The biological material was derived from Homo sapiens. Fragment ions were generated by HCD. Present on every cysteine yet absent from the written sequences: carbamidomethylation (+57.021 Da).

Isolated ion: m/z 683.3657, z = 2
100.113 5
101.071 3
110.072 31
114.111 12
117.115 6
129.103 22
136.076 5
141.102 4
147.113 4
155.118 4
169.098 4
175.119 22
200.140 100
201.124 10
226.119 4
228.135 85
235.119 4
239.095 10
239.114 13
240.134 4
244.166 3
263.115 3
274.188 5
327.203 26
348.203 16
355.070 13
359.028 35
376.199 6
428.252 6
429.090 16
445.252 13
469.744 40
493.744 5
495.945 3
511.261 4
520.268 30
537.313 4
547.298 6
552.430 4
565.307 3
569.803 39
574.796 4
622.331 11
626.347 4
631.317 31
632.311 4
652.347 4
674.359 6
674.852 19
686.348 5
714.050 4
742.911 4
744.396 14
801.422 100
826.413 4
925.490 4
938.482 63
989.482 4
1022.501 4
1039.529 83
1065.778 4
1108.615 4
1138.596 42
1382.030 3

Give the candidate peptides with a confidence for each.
{"NIVTHGIGENGVR": "very high, 99%"}

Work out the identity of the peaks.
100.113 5 unassigned
101.071 3 unassigned
110.072 31 immonium H
114.111 12 unassigned
117.115 6 unassigned
129.103 22 unassigned
136.076 5 unassigned
141.102 4 unassigned
147.113 4 unassigned
155.118 4 unassigned
169.098 4 unassigned
175.119 22 y1
200.140 100 a2
201.124 10 internal VT
226.119 4 unassigned
228.135 85 b2
235.119 4 unassigned
239.095 10 unassigned
239.114 13 internal TH
240.134 4 unassigned
244.166 3 unassigned
263.115 3 unassigned
274.188 5 y2
327.203 26 b3
348.203 16 unassigned
355.070 13 unassigned
359.028 35 unassigned
376.199 6 unassigned
428.252 6 b4
429.090 16 unassigned
445.252 13 y4
469.744 40 y9^2
493.744 5 unassigned
495.945 3 unassigned
511.261 4 y10-18^2
520.268 30 y10^2
537.313 4 a5
547.298 6 b5-18
552.430 4 unassigned
565.307 3 b5
569.803 39 y11^2
574.796 4 unassigned
622.331 11 b6
626.347 4 y12^2
631.317 31 y6
632.311 4 unassigned
652.347 4 unassigned
674.359 6 prec-18^2
674.852 19 prec-17^2
686.348 5 unassigned
714.050 4 unassigned
742.911 4 unassigned
744.396 14 y7
801.422 100 y8
826.413 4 unassigned
925.490 4 unassigned
938.482 63 y9
989.482 4 unassigned
1022.501 4 y10-17
1039.529 83 y10
1065.778 4 unassigned
1108.615 4 unassigned
1138.596 42 y11
1382.030 3 unassigned

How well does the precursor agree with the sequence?
Theoretical m/z = 683.3653, thus error = +0.6 ppm.

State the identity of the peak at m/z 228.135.
Ion: b2. m/z: 228.135. Corresponds to the first 2 residues (NI), charge 1+.

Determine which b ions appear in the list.
b2, b3, b4, b5 and b6.

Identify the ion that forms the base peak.
At m/z 200.140: a2, corresponding to the first 2 residues (NI), charge 1+, minus CO.